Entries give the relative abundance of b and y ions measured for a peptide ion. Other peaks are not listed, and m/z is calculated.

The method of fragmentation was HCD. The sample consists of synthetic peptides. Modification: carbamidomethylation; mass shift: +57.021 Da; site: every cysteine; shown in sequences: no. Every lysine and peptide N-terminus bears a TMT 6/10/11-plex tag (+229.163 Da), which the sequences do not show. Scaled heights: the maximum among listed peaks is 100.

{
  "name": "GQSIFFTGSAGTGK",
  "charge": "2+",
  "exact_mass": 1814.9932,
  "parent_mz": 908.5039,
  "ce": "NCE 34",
  "ions": {"287.192": [32, "b1"],"376.276": [33, "y1"],"415.250": [56, "b2"],"433.297": [51, "y2"],"502.282": [86, "b3"],"534.345": [22, "y3"],"591.366": [58, "y4"],"615.366": [100, "b4"],"662.403": [31, "y5"],"749.435": [22, "y6"],"762.435": [75, "b5"],"806.457": [62, "y7"],"907.505": [63, "y8"],"909.503": [55, "b6"],"1010.551": [26, "b7"],"1054.573": [45, "y9"],"1067.572": [10, "b8"],"1154.604": [16, "b9"],"1201.641": [54, "y10"],"1225.641": [10, "b10"],"1282.663": [7, "b11"],"1314.725": [11, "y11"],"1383.711": [6, "b12"],"1401.758": [13, "y12"],"1440.732": [4, "b13"],"1529.816": [2, "y13"]}
}

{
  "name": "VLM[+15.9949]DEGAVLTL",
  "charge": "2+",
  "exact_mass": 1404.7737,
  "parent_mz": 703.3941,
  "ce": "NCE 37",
  "ions": {"132.102": [9, "y1"],"233.150": [44, "y2"],"329.239": [14, "b1"],"346.234": [2, "y3"],"442.323": [20, "b2"],"589.358": [29, "b3"],"704.385": [39, "b4"],"833.428": [8, "b5"],"890.449": [42, "b6"],"961.486": [100, "b7"],"1060.555": [34, "b8"],"1173.639": [4, "b9"]}
}

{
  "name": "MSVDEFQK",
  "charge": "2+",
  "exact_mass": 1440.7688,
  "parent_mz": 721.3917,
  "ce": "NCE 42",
  "ions": {"361.211": [92, "b1"],"376.276": [83, "y1"],"448.243": [87, "b2"],"504.334": [36, "y2"],"547.311": [23, "b3"],"651.403": [26, "y3"],"662.338": [100, "b4"],"780.445": [22, "y4"],"791.381": [47, "b5"],"895.472": [12, "y5"],"938.449": [14, "b6"],"994.541": [4, "y6"],"1066.508": [6, "b7"],"1081.573": [9, "y7"]}
}

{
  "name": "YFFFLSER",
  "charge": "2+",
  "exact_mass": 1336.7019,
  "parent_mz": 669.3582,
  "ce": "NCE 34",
  "ions": {"175.119": [100, "y1"],"304.162": [5, "y2"],"391.194": [9, "y3"],"393.234": [48, "b1"],"504.278": [6, "y4"],"540.302": [27, "b2"],"651.346": [16, "y5"],"687.370": [42, "b3"],"798.414": [15, "y6"],"834.439": [48, "b4"],"945.483": [32, "y7"],"947.523": [26, "b5"],"1034.555": [13, "b6"],"1163.597": [15, "b7"]}
}

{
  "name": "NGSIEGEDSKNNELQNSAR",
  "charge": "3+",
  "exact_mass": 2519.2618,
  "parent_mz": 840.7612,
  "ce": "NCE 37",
  "ions": {"175.119": [30, "y1"],"246.156": [4, "y2"],"333.188": [6, "y3"],"344.213": [21, "b1"],"401.235": [6, "b2"],"447.231": [11, "y4"],"488.267": [23, "b3"],"575.290": [9, "y5"],"601.351": [15, "b4"],"688.374": [23, "y6"],"701.884": [9, "y10(2+)"],"730.393": [30, "b5"],"738.391": [13, "b10(2+)"],"745.400": [100, "y11(2+)"],"787.415": [6, "b6"],"795.412": [13, "b11(2+)"],"802.913": [15, "y12(2+)"],"852.434": [11, "b12(2+)"],"895.945": [15, "y14(2+)"],"916.457": [11, "b7"],"916.955": [34, "b13(2+)"],"931.459": [9, "y8"],"960.466": [9, "y15(2+)"],"973.497": [9, "b14(2+)"],"1031.484": [38, "b8"],"1037.526": [6, "b15(2+)"],"1045.502": [11, "y9"],"1060.525": [6, "y17(2+)"],"1089.035": [9, "y18(2+)"],"1094.548": [6, "b16(2+)"],"1173.582": [23, "b18(2+)"]}
}

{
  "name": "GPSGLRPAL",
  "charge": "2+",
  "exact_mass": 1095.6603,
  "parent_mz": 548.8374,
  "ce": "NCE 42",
  "ions": {"132.102": [5, "y1"],"203.139": [13, "y2"],"287.192": [51, "b1"],"300.192": [61, "y3"],"399.245": [86, "b6(2+)"],"405.745": [2, "y8(2+)"],"447.772": [8, "b7(2+)"],"456.293": [8, "y4"],"471.276": [25, "b3"],"483.290": [9, "b8(2+)"],"528.298": [100, "b4"],"569.377": [2, "y5"],"641.382": [38, "b5"],"713.430": [7, "y7"],"797.483": [1, "b6"],"810.483": [16, "y8"]}
}

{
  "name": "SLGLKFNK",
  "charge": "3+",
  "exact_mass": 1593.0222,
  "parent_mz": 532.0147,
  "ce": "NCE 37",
  "ions": {"317.202": [84, "b1"],"376.276": [57, "y1"],"430.286": [47, "b2"],"479.328": [69, "b5(2+)"],"487.308": [39, "b3"],"490.319": [54, "y2"],"497.826": [41, "y4(2+)"],"552.863": [27, "b6(2+)"],"554.368": [21, "y5(2+)"],"582.879": [100, "y6(2+)"],"600.392": [32, "b4"],"609.884": [42, "b7(2+)"],"637.387": [76, "y3"],"639.421": [70, "y7(2+)"],"994.645": [6, "y4"]}
}

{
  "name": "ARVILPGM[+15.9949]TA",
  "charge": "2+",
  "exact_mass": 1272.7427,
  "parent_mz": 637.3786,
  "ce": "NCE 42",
  "ions": {"191.103": [61, "y2"],"301.207": [10, "b1"],"338.138": [4, "y3"],"391.776": [53, "b5(2+)"],"440.303": [42, "b6(2+)"],"457.308": [23, "b2"],"468.813": [100, "b7(2+)"],"487.279": [1, "y9(2+)"],"492.212": [10, "y5"],"542.331": [9, "b8(2+)"],"556.377": [16, "b3"],"669.461": [34, "b4"],"782.545": [44, "b5"],"879.598": [2, "b6"],"936.619": [32, "b7"],"1083.655": [1, "b8"]}
}